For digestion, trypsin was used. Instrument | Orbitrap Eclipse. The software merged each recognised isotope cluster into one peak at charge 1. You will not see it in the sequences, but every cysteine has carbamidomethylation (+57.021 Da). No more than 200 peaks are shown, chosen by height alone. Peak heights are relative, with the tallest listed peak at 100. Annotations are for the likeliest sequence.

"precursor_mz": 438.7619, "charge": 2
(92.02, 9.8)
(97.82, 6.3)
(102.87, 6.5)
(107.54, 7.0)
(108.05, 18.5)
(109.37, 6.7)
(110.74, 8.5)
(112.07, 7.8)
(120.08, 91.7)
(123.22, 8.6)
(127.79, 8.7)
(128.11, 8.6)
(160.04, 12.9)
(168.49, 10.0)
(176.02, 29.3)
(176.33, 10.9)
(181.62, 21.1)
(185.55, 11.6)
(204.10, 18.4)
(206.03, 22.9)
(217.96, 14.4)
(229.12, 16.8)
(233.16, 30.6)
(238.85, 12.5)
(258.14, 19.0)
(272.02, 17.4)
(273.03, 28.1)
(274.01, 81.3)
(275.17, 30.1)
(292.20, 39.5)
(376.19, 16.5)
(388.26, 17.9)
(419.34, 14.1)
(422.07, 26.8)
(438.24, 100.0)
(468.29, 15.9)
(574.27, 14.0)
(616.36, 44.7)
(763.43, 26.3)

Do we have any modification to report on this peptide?
No, none to report.

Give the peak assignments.
- y2, 275.17
- y3, 388.26
- y5, 616.36
- y6, 763.43
- b3, 376.19
- y2-NH3, 258.14
- a2, 233.16
- immonium F, 120.08

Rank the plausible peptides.
LFDLIQK 95%

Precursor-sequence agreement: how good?
The expected m/z is 438.7631, making the error -2.7 ppm.

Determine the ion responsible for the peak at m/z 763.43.
Peak at m/z 763.43, assigned y6: the last 6 residues (FDLIQK), charge 1+.

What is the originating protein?
Dual specificity protein kinase CLK1 (CLK1, P49759), residues 450 to 456.